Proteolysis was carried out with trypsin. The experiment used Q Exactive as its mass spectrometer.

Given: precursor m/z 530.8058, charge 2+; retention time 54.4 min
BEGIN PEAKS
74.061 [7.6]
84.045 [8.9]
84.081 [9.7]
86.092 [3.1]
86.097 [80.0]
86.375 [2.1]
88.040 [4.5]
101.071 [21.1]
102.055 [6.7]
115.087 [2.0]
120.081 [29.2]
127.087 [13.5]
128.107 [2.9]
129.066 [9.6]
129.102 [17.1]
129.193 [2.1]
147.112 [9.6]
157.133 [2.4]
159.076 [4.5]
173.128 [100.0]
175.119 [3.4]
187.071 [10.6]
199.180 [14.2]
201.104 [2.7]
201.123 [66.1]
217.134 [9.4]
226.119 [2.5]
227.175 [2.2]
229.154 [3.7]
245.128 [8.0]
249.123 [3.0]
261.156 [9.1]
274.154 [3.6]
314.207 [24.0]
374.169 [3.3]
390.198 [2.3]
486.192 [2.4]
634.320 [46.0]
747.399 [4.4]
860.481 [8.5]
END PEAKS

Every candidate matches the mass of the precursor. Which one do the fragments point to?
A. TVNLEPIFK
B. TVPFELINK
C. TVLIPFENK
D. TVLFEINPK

C. Matched b and y ions: 3 for A, 4 for B, 8 for C and 5 for D.

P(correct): 99%
Ion assignments:
  74.06 a(1)
  84.05 imm(E-H2O)
  84.08 imm(K-NH3)
  86.10 imm(L/I)
  102.06 imm(E)
  120.08 imm(F)
  129.10 y(1)-H2O
  147.11 y(1)
  173.13 a(2)
  199.18 int LI-CO
  201.12 b(2)
  217.13 int PF-CO
  227.18 int LI
  245.13 int PF
  261.16 y(2)
  314.21 b(3)
  374.17 int PFE
  390.20 y(3)
  634.32 y(5)
  747.40 y(6)
  860.48 y(7)